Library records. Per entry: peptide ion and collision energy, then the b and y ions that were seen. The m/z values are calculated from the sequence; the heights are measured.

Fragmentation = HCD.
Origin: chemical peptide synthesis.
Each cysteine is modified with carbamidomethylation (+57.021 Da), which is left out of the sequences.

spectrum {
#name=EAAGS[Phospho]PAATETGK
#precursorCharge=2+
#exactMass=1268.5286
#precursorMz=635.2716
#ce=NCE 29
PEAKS
147.1128   7 (y1)
201.0870   29 (b2)
204.1343   12 (y2)
272.1241   7 (b3)
305.1819   21 (y3)
387.7032   17 (y8^2+)
434.2245   10 (y4)
535.2722   35 (y5)
606.3093   43 (y6)
677.3464   16 (y7)
774.3992   100 (y8)
998.4190   22 (y10)
1069.4562   17 (y11)
}

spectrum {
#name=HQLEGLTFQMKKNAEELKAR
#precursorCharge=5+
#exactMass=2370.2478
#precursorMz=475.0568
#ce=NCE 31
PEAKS
175.1190   9 (y1)
244.1712   11 (y4^2+)
246.1561   11 (y2)
254.6293   4 (b4^2+)
266.1248   43 (b2)
283.1401   3 (b5^2+)
308.6925   2 (y5^2+)
374.2510   16 (y3)
379.2088   45 (b3)
390.2060   5 (b7^2+)
408.7323   4 (y7^2+)
439.9151   7 (y11^3+)
465.7538   9 (y8^2+)
481.2589   1 (b12^3+)
482.6013   12 (y12^3+)
487.3351   14 (y4)
508.2514   12 (b4)
519.2732   1 (b13^3+)
529.8013   12 (y9^2+)
531.6241   51 (y13^3+)
565.3066   100 (y14^3+)
593.8488   15 (y10^2+)
603.0013   5 (y15^3+)
616.3777   18 (y5)
622.0085   16 (y16^3+)
659.3690   24 (y11^2+)
678.3569   13 (b6)
723.3983   15 (y12^2+)
745.4203   7 (y6)
779.4046   2 (b7)
796.9325   7 (y13^2+)
816.4574   6 (y7)
847.4564   6 (y14^2+)
930.5003   6 (y8)
1058.5953   3 (y9)
}

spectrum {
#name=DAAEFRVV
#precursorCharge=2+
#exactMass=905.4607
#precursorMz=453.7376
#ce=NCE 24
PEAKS
118.0863   5 (y1)
187.0713   71 (b2)
217.1547   3 (y2)
258.1085   26 (b3)
325.1870   1 (y5^2+)
345.6639   3 (b6^2+)
360.7056   15 (y6^2+)
373.2558   9 (y3)
387.1510   8 (b4)
395.1981   1 (b7^2+)
396.2242   2 (y7^2+)
520.3242   75 (y4)
649.3668   73 (y5)
690.3206   5 (b6)
720.4039   100 (y6)
789.3890   6 (b7)
}

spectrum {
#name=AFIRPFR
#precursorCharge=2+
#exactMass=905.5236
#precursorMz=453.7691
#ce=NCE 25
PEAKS
175.1190   83 (y1)
219.1128   70 (b2)
332.1969   9 (b3)
344.7163   26 (y5^2+)
418.2505   7 (y6^2+)
419.2401   100 (y3)
488.2980   48 (b4)
732.4191   62 (b6)
}

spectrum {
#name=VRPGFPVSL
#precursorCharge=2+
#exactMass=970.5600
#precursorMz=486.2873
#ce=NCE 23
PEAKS
132.1019   16 (y1)
219.1339   81 (y2)
256.1768   15 (b2)
279.1634   2 (b5^2+)
327.6897   32 (b6^2+)
377.2239   12 (b7^2+)
415.2551   21 (y4)
420.7400   26 (b8^2+)
557.3195   51 (b5)
716.3978   19 (y7)
753.4406   100 (b7)
840.4727   20 (b8)
}

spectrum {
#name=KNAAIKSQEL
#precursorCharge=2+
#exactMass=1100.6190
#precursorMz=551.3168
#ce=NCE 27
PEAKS
132.1019   6 (y1)
261.1445   5 (y2)
314.1823   7 (b3)
385.2194   9 (b4)
421.2481   12 (b8^2+)
476.2351   9 (y4)
485.7694   48 (b9^2+)
498.3035   46 (b5)
604.3301   32 (y5)
626.3984   17 (b6)
717.4141   21 (y6)
788.4512   22 (y7)
841.4890   14 (b8)
859.4883   40 (y8)
973.5313   100 (y9)
}